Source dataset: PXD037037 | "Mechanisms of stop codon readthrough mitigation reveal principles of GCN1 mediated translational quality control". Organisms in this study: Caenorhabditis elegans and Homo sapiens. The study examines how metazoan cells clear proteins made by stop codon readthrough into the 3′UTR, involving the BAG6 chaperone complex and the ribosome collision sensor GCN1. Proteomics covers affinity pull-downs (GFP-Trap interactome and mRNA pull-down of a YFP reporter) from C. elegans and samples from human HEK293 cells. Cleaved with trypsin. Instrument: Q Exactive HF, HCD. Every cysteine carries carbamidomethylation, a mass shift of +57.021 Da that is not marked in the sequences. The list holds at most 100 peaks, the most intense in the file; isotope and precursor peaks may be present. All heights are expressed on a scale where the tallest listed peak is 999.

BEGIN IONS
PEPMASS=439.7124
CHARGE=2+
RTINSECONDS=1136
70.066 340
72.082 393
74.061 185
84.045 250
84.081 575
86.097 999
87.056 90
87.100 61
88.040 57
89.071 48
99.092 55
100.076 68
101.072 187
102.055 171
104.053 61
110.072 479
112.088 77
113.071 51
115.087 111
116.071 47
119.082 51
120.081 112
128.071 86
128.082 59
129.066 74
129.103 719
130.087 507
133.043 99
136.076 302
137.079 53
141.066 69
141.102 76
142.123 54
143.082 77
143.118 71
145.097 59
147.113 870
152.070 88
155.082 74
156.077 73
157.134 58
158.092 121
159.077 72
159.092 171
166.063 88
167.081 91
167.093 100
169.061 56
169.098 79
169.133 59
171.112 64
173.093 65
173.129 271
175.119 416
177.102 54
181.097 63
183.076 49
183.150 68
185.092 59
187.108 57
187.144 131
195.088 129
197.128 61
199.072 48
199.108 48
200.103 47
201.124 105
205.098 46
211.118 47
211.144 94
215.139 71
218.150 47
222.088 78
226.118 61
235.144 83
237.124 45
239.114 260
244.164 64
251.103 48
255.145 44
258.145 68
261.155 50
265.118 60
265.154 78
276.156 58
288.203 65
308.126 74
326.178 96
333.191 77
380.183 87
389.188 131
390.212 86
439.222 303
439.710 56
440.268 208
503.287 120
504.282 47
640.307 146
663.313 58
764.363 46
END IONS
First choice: THSYGWK
P(correct): 90%
Other possibilities: -
Molecular formula: C41H55N11O11
Monoisotopic mass: 877.4083 Da
Precursor mass error: +2.3 ppm
Backbone bonds with an ion: 5 of 6
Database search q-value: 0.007
Organism: Caenorhabditis elegans
Peak identities: a1 = 74.061, immonium K-NH3 = 84.081, immonium H = 110.072, y1-H2O = 129.103, y1-NH3 = 130.087, immonium Y = 136.076, immonium Y isotope = 137.079, y1 = 147.113, immonium W = 159.092, a2 = 211.118, b2 = 239.114, int SYG = 308.126, y2 = 333.191, y6-H2O++ = 380.183, y6++ = 389.188, y3 = 390.212, precursor++ = 439.710, y5 = 640.307